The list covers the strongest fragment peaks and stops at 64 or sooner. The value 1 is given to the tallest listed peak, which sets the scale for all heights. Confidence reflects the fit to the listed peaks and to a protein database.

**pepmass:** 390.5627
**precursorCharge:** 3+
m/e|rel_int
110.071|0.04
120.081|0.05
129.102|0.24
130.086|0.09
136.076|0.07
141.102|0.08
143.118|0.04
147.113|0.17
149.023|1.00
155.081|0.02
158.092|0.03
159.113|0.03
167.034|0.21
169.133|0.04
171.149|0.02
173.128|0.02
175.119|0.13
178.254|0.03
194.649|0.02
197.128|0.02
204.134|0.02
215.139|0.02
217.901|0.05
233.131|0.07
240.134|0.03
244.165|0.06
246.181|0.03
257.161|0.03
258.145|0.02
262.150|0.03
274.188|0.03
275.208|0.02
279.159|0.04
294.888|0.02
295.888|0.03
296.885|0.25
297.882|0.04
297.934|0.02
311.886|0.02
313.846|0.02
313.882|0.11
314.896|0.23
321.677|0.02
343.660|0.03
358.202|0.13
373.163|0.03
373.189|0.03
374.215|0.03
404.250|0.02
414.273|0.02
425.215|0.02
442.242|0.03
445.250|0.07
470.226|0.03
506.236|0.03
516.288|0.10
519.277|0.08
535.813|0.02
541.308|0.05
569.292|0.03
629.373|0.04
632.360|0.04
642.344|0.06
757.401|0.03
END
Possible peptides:
- K[Carbamidomethyl]AQGVLAAQAR (prob. 0.25)
- [Carbamidomethyl]-KAQGVLAAQAR (prob. 0.10)
The fragments leave the site open.
Neutral mass: 1168.666 Da
Annotated peaks for the leading candidate:
- y1, 175.119
- y3, 374.215
- y4, 445.250
- y5, 516.288
- y6, 629.373
- b2, 257.161
- b4, 442.242
- b5, 541.308
- y1-NH3, 158.092
- b2-NH3, 240.134
- b2-H2O^2+, 120.081
- b4-NH3, 425.215
- b5-H2O^2+, 262.150

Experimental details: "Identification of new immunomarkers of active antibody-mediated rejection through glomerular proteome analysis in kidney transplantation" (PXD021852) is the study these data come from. Taxon: Homo sapiens. Enzyme used for proteolysis: trypsin. For these measurements the instrument was Orbitrap Fusion Lumos.